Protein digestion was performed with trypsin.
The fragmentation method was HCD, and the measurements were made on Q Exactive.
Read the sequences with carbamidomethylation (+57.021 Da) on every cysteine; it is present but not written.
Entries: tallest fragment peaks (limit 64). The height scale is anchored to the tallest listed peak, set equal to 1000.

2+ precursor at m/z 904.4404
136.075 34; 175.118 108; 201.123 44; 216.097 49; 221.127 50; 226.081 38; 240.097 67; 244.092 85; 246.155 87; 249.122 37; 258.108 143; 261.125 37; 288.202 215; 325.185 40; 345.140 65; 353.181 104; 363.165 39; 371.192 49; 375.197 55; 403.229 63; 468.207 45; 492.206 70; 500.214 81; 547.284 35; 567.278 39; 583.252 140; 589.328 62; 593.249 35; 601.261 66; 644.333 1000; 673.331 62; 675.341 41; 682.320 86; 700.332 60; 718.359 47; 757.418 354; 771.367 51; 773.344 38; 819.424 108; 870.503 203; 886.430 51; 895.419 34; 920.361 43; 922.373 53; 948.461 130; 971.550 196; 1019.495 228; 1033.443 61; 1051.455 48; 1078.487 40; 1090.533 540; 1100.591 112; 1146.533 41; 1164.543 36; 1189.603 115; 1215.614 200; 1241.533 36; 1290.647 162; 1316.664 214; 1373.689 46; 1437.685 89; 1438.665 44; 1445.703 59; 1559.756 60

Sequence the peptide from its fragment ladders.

The precursor sits at m/z 904.4404 with charge 2+, so the neutral mass is 1806.866 Da.

Beginning at water plus a proton (19.018), read the y ions from the C-terminus:
y1 175.118: +156.100 = R
y2 288.202: +113.084 = L/I
y3 403.229: +115.027 = D
y(n) 589.328: +186.099 = possibly W, or S + V
y(n) 819.424: +230.096 = possibly E + T, or M + V
y(n) 948.461: +129.037 = E
y(n) 1019.495: +71.034 = A
y(n) 1090.533: +71.038 = A
y(n) 1189.603: +99.070 = V
y(n) 1290.647: +101.044 = T
y(n) 1437.685: +147.038 = M(+15.99)
The whole peptide (MH+) lies 370.19 above the last y ion, matching a gap, not read here

b fragments, read from the N-terminus, starting with one proton (1.007):
b2 258.108: +257.101 = possibly A + W, or C(+57.02) + P, or E + Q
b3 371.192: +113.084 = L/I

The steps fix [257.101]LM(+15.99)TVAAE[230.096][186.099]DLR, where a mass stands for residues that they leave open. L is written for L/I.

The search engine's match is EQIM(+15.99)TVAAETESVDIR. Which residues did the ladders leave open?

257.101 = EQ (calculated 257.101)
230.096 = TE (calculated 230.090)
186.099 = SV (calculated 186.100)
Its calculated mass is 1806.867 Da, and the precursor gives 1806.866.

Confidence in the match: confident
Peak identities:
y1	175.118
b2-H2O	240.097
b2	258.108
y2	288.202
b3-H2O	353.181
b3	371.192
y3	403.229
b4-H2O	500.214
y5	589.328
b5-H2O	601.261
b6-H2O	700.332
b7-H2O	771.367
y7	819.424
y8	948.461
y9	1019.495
y10	1090.533
y11	1189.603
y12	1290.647
y13-CH4SO	1373.689
y13	1437.685